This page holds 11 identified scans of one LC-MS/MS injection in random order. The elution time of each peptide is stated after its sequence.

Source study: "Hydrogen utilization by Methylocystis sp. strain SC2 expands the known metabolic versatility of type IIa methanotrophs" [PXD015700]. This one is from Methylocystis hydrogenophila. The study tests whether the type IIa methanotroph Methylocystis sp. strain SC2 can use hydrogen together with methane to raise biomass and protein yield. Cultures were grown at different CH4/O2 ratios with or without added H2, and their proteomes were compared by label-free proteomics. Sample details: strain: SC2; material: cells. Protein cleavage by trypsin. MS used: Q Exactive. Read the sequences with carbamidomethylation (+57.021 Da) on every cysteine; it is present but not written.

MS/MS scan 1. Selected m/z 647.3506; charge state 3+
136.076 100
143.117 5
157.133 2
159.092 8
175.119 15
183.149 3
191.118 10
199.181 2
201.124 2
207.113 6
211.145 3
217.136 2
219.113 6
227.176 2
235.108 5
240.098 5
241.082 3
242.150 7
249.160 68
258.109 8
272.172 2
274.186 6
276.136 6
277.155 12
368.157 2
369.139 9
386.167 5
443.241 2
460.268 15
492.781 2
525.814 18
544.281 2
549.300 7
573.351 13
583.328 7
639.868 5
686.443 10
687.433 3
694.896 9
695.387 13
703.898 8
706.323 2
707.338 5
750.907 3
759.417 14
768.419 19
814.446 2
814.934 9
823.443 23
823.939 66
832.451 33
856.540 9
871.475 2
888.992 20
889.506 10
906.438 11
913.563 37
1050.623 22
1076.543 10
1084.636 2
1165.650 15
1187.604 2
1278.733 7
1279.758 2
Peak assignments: 175.12 y_1, 274.19 y_2, 460.27 y_3, 573.35 y_4, 856.54 y_7, 913.56 y_8, 1050.62 y_9, 525.81 y_9++, 1165.65 y_10, 583.33 y_10++, 1278.73 y_11, 639.87 y_11++, 703.90 y_12++, 768.42 y_13++, 832.45 y_14++, 888.99 y_15++, 277.16 b_2, 443.24 y_3-NH3, 694.90 y_12-H2O++, 695.39 y_12-NH3++, 759.42 y_13-H2O++, 823.44 y_14-H2O++, 823.94 y_14-NH3++, 249.16 a_2, 199.18 int(LL-CO), 227.18 int(LL), 240.10 int(QE-H2O), 242.15 int(LQ), 258.11 int(QE), 368.16 int(QEQ-H2O), 386.17 int(QEQ), 136.08 imm(Y), 159.09 imm(W)
Call: YLQEQLDHGGLLLWVR
Confidence in the match: secure
RT (min): 94.0

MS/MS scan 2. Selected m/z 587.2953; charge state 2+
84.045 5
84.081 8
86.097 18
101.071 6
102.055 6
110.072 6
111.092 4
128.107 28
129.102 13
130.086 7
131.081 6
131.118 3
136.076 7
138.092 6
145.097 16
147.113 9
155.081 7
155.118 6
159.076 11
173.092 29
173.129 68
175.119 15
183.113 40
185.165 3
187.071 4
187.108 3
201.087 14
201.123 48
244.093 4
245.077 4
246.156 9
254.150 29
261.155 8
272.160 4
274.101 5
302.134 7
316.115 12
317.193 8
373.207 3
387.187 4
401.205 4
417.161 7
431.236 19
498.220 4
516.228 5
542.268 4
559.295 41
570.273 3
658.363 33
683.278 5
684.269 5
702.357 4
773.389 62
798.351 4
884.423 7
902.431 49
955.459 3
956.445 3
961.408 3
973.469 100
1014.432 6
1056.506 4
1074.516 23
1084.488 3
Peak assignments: 175.12 y_1, 246.16 y_2, 317.19 y_3, 431.24 y_4, 559.30 y_5, 658.36 y_6, 773.39 y_7, 902.43 y_8, 973.47 y_9, 1074.52 y_10, 201.12 b_2, 272.16 b_3, 401.21 b_4, 516.23 b_5, 542.27 y_5-NH3, 884.42 y_8-H2O, 955.46 y_9-H2O, 956.45 y_9-NH3, 1056.51 y_10-H2O, 183.11 b_2-H2O, 254.15 b_3-H2O, 498.22 b_5-H2O, 173.13 a_2, 373.21 a_4, 145.10 int(TA-CO), 155.08 int(TA-H2O), 173.09 int(TA), 201.09 int(AE), 245.08 int(ED), 302.13 int(TAE), 316.12 int(AED), 417.16 int(TAED), 84.05 imm(E-H2O), 101.07 imm(Q), 102.06 imm(E)
Call: VTAEDVQNAAR
Confidence in the match: secure
RT (min): 28.3

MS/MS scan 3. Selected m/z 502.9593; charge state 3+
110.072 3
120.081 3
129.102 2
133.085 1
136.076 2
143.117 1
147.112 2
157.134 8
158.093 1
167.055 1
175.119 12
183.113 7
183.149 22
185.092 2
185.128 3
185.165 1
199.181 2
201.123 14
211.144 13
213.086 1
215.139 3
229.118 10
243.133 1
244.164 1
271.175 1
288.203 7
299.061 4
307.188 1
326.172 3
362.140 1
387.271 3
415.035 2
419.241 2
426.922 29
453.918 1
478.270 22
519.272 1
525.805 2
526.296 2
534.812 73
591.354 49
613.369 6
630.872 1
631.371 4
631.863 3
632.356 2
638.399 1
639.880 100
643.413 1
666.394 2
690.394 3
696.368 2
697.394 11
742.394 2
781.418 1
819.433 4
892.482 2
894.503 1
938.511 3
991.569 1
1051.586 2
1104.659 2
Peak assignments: 175.12 y_1, 288.20 y_2, 387.27 y_3, 613.37 y_5, 307.19 y_5++, 478.27 y_8++, 534.81 y_9++, 591.35 y_10++, 639.88 y_11++, 426.92 y_11+++, 697.39 y_12++, 229.12 b_2, 326.17 b_3, 894.50 b_8, 158.09 y_1-NH3, 271.18 y_2-NH3, 938.51 y_8-NH3, 1051.59 y_9-NH3, 525.81 y_9-H2O++, 526.30 y_9-NH3++, 630.87 y_11-H2O++, 631.37 y_11-NH3++, 201.12 a_2, 183.15 int(PL-CO), 185.09 int(DP-CO), 211.14 int(PL), 213.09 int(DP), 666.39 int(PLIGRE)
Call: IDPLIGREPEVLR
Confidence in the match: secure
RT (min): 64.9

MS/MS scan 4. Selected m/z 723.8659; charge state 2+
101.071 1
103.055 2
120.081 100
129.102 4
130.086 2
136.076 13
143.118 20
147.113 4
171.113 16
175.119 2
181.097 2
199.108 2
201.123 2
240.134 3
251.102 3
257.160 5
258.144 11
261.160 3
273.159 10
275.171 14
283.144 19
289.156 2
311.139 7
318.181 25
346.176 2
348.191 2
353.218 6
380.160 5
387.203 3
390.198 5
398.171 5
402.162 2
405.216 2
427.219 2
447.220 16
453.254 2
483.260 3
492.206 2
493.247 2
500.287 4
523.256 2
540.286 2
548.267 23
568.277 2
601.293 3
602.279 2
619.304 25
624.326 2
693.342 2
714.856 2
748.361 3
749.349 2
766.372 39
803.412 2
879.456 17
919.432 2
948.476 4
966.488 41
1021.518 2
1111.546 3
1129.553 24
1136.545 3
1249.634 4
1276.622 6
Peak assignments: 147.11 y_1, 275.17 y_2, 390.20 y_3, 447.22 y_4, 548.27 y_5, 619.30 y_6, 766.37 y_7, 879.46 y_8, 966.49 y_9, 1129.55 y_10, 1276.62 y_11, 171.11 b_2, 318.18 b_3, 568.28 b_5, 129.10 y_1-H2O, 130.09 y_1-NH3, 257.16 y_2-H2O, 258.14 y_2-NH3, 601.29 y_6-H2O, 602.28 y_6-NH3, 748.36 y_7-H2O, 749.35 y_7-NH3, 948.48 y_9-H2O, 1111.55 y_10-H2O, 143.12 a_2, 714.86 parent-H2O++, 201.12 int(SL), 251.10 int(YS), 261.16 int(LF), 283.14 int(FY-CO), 311.14 int(FY), 348.19 int(SLF), 380.16 int(FYS-H2O), 398.17 int(FYS), 402.16 int(TGDQ), 101.07 imm(Q), 120.08 imm(F), 136.08 imm(Y)
Call: GLFYSLFATGDQK
Confidence in the match: secure
RT (min): 94.4

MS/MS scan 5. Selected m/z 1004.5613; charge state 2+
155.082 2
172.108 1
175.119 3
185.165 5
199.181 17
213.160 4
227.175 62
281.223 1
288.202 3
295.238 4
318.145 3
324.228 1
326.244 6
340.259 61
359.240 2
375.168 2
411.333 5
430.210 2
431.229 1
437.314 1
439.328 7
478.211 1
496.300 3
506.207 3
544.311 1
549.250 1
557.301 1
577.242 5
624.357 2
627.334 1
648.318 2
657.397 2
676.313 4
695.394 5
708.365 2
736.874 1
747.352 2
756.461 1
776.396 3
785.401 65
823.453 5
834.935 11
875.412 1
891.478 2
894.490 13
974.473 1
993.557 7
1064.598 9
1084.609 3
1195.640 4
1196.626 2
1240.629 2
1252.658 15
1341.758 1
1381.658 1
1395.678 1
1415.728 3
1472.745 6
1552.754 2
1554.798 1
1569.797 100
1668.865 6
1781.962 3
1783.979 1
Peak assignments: 175.12 y_1, 288.20 y_2, 359.24 y_3, 496.30 y_4, 624.36 y_5, 695.39 y_6, 823.45 y_7, 894.49 y_8, 993.56 y_9, 1064.60 y_10, 1195.64 y_11, 1252.66 y_12, 1415.73 y_13, 708.37 y_13++, 1472.75 y_14, 736.87 y_14++, 1569.80 y_15, 785.40 y_15++, 1668.87 y_16, 834.94 y_16++, 1781.96 y_17, 891.48 y_17++, 227.18 b_2, 340.26 b_3, 439.33 b_4, 756.46 b_7, 199.18 a_2, 411.33 a_4, 155.08 int(PG), 185.17 int(IV-CO), 213.16 int(IV), 318.15 int(PGY), 326.24 int(IIV), 375.17 int(PGYG), 506.21 int(PGYGM), 577.24 int(PGYGMA)
Call: IIIVPGYGMAVAQAQHALR
Confidence in the match: secure
RT (min): 89.5

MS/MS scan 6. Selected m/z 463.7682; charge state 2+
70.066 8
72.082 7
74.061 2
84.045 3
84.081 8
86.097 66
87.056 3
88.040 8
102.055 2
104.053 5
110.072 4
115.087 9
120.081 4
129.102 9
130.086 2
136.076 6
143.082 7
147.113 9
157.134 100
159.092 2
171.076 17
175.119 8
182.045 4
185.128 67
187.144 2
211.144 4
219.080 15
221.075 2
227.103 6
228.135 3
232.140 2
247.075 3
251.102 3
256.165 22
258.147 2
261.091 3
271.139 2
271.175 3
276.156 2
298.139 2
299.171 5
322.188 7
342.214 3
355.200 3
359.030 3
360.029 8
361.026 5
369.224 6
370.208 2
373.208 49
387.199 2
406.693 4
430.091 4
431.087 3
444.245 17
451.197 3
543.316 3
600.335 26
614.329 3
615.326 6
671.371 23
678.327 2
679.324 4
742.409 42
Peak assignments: 147.11 y_1, 276.16 y_2, 373.21 y_3, 444.25 y_4, 543.32 y_5, 600.34 y_6, 671.37 y_7, 742.41 y_8, 185.13 b_2, 256.17 b_3, 129.10 y_1-H2O, 130.09 y_1-NH3, 258.15 y_2-H2O, 355.20 y_3-H2O, 157.13 a_2, 115.09 int(AA-CO), 143.08 int(AA), 227.10 int(PE), 228.14 int(AGV), 298.14 int(APE), 299.17 int(AAGV), 70.07 imm(P), 72.08 imm(V), 84.05 imm(E-H2O), 84.08 imm(K-NH3), 86.10 imm(L/I), 102.06 imm(E)
Call: ALAAGVAPEK
Confidence in the match: secure
RT (min): 28.6

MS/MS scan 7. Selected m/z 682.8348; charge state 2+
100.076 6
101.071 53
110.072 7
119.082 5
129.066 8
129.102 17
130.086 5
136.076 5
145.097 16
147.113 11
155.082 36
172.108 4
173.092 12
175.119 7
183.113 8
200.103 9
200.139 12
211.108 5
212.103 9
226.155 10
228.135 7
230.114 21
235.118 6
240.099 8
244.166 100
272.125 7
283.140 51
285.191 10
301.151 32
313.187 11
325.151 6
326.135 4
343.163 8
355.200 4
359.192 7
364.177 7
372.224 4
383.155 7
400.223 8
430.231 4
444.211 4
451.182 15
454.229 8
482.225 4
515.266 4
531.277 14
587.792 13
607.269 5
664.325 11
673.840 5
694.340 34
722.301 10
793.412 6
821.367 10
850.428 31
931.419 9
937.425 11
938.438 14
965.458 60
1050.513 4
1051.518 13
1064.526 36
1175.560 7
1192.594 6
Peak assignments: 147.11 y_1, 244.17 y_2, 359.19 y_3, 430.23 y_4, 531.28 y_5, 694.34 y_6, 793.41 y_7, 850.43 y_8, 965.46 y_9, 1064.53 y_10, 1192.59 y_11, 173.09 b_2, 301.15 b_3, 400.22 b_4, 129.10 y_1-H2O, 130.09 y_1-NH3, 226.16 y_2-H2O, 1175.56 y_11-NH3, 587.79 y_11-H2O++, 155.08 b_2-H2O, 283.14 b_3-H2O, 145.10 a_2, 372.22 a_4, 673.84 parent-H2O++, 200.14 int(QV-CO), 212.10 int(TQ-H2O), 228.14 int(QV), 230.11 int(TQ), 272.13 int(VDG), 343.16 int(QVD), 444.21 int(TQVD), 451.18 int(YTAD), 101.07 imm(Q), 136.08 imm(Y)
Call: ATQVDGVYTADPK
Confidence in the match: secure
RT (min): 34.6

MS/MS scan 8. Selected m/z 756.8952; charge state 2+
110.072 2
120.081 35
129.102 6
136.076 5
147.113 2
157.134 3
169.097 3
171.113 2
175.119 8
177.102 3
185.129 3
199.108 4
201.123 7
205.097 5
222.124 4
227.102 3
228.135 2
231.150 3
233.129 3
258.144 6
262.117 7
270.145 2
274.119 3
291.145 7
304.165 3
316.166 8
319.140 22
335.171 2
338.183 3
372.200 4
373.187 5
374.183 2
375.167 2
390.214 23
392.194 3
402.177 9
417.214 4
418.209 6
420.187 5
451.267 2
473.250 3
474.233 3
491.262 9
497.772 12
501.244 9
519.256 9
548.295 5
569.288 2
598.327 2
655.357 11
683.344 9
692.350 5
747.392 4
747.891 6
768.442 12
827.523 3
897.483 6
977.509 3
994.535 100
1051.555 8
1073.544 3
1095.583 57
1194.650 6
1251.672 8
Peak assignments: 175.12 y_1, 338.18 y_2, 451.27 y_3, 655.36 y_5, 768.44 y_6, 897.48 y_7, 994.54 y_8, 497.77 y_8++, 1095.58 y_9, 548.30 y_9++, 1194.65 y_10, 1251.67 y_11, 262.12 b_3, 319.14 b_4, 418.21 b_5, 519.26 b_6, 977.51 y_8-NH3, 501.24 b_6-H2O, 291.15 a_4, 390.21 a_5, 491.26 a_6, 747.89 parent-H2O++, 171.11 int(LG), 177.10 int(GF-CO), 199.11 int(TP), 201.12 int(VT), 205.10 int(GF), 227.10 int(PE), 258.14 int(GVT), 304.17 int(FGV), 120.08 imm(F), 136.08 imm(Y)
Call: GGFGVTPELGFIYR
Confidence in the match: secure
RT (min): 95.9

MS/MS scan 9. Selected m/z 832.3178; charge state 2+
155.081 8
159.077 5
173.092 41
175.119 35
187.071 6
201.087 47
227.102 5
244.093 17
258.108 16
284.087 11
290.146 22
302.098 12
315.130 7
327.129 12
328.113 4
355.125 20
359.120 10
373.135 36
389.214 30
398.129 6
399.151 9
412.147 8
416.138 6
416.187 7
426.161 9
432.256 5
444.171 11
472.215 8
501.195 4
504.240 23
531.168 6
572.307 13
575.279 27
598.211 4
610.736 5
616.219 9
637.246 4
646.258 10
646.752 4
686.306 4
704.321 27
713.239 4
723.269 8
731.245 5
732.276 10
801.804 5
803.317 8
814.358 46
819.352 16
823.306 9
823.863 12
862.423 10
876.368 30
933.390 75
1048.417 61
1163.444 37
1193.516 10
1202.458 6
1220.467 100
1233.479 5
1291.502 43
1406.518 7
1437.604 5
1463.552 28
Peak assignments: 175.12 y_1, 290.15 y_2, 389.21 y_3, 504.24 y_4, 575.28 y_5, 704.32 y_6, 819.35 y_7, 876.37 y_8, 933.39 y_9, 1048.42 y_10, 1163.44 y_11, 1220.47 y_12, 610.74 y_12++, 1291.50 y_13, 646.26 y_13++, 1406.52 y_14, 1463.55 y_15, 732.28 y_15++, 201.09 b_2, 258.11 b_3, 373.14 b_4, 444.17 b_5, 501.20 b_6, 616.22 b_7, 731.25 b_8, 686.31 y_6-H2O, 1202.46 y_12-H2O, 637.25 y_13-H2O++, 723.27 y_15-H2O++, 355.13 b_4-H2O, 426.16 b_5-H2O, 598.21 b_7-H2O, 713.24 b_8-H2O, 173.09 a_2, 823.31 parent-H2O++, 159.08 int(EG-CO), 187.07 int(EG), 244.09 int(GDA), 284.09 int(EGD-H2O), 302.10 int(EGD), 359.12 int(DAGD)
Call: AEGDAGDDGGDEADVDR
Confidence in the match: secure
RT (min): 18.5

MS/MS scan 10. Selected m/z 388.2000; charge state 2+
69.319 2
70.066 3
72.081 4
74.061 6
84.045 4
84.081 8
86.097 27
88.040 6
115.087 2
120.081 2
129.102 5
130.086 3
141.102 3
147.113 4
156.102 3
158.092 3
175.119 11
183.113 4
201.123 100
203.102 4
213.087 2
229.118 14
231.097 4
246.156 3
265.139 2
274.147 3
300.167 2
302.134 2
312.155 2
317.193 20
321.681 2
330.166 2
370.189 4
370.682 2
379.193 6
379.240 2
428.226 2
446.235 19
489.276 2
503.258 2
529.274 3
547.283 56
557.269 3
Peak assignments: 175.12 y_1, 246.16 y_2, 317.19 y_3, 446.24 y_4, 547.28 y_5, 274.15 y_5++, 229.12 b_2, 330.17 b_3, 158.09 y_1-NH3, 300.17 y_3-NH3, 428.23 y_4-H2O, 529.27 y_5-H2O, 265.14 y_5-H2O++, 321.68 y_6-H2O++, 312.16 b_3-H2O, 88.04 a_1, 201.12 a_2, 379.19 parent-H2O++, 203.10 int(TE-CO), 213.09 int(TE-H2O), 231.10 int(TE), 302.13 int(TEA), 74.06 imm(T), 84.05 imm(E-H2O), 86.10 imm(L/I)
Call: DLTEAAR
Confidence in the match: secure
RT (min): 19.5

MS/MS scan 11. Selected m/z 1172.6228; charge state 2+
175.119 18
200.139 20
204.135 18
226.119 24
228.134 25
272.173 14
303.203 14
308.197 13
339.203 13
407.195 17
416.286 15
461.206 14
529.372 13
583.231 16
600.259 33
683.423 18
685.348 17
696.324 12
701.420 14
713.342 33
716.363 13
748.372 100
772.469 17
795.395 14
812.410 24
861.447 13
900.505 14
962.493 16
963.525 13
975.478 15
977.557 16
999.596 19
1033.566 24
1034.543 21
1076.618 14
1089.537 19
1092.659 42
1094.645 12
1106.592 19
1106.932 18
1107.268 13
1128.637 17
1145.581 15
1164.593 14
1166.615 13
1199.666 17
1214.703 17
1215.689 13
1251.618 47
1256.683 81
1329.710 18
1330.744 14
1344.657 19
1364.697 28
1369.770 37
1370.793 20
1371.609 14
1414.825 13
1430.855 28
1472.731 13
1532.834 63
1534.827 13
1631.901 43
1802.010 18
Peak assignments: 204.14 y_2, 303.20 y_3, 416.29 y_4, 529.37 y_5, 701.42 y_7, 900.51 y_9, 999.60 y_10, 1128.64 y_11, 1199.67 y_12, 1256.68 y_13, 1369.77 y_14, 1532.83 y_15, 1631.90 y_16, 1802.01 y_18, 228.13 b_2, 600.26 b_6, 713.34 b_7, 812.41 b_8, 975.48 b_9, 1145.58 b_11, 1106.59 y_22-H2O++, 583.23 b_6-NH3, 696.32 b_7-NH3, 795.40 b_8-NH3, 200.14 a_2, 685.35 a_7
Call: NLDEAGIVYIGAEVQAGDILVGK
Confidence in the match: secure
RT (min): 119.0